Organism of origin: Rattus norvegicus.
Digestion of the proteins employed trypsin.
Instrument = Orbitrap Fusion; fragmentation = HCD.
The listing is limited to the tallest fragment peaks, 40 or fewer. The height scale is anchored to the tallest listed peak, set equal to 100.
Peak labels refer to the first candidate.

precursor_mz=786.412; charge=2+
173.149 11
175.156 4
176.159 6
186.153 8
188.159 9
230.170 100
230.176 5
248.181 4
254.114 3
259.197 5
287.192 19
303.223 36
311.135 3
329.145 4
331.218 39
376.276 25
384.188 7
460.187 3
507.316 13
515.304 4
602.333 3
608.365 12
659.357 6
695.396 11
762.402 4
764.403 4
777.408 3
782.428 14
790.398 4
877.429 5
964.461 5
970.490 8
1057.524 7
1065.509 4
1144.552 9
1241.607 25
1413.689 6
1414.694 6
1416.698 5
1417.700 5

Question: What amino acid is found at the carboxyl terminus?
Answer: That is lysine (K).

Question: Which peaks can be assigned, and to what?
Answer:
- 376.276: y1 +K(+229.16)
- 507.316: y2 +M
- 608.365: y3 +T
- 695.396: y4 +S
- 782.428: y5 +S
- 970.490: y7 +GM
- 1057.524: y8 +S
- 1144.552: y9 +S
- 1241.607: y10 +P
- 331.218: b1 +(+229.16)-T
- 515.304: b3 +PS
- 602.333: b4 +S
- 659.357: b5 +G
- 790.398: b6 +M
- 877.429: b7 +S
- 964.461: b8 +S
- 1065.509: b9 +T
- 303.223: a1
- 762.402: a6
- 777.408: prec-18^2+
- 329.145: internal PSSG
- 460.187: internal PSSGM
- 230.170: whole tag

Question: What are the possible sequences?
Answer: (+229.16)-TPSSGMSSTMK(+229.16) (0.99)

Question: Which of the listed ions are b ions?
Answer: b1, b3, b4, b5, b6, b7, b8 and b9.

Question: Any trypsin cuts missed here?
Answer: No missed sites.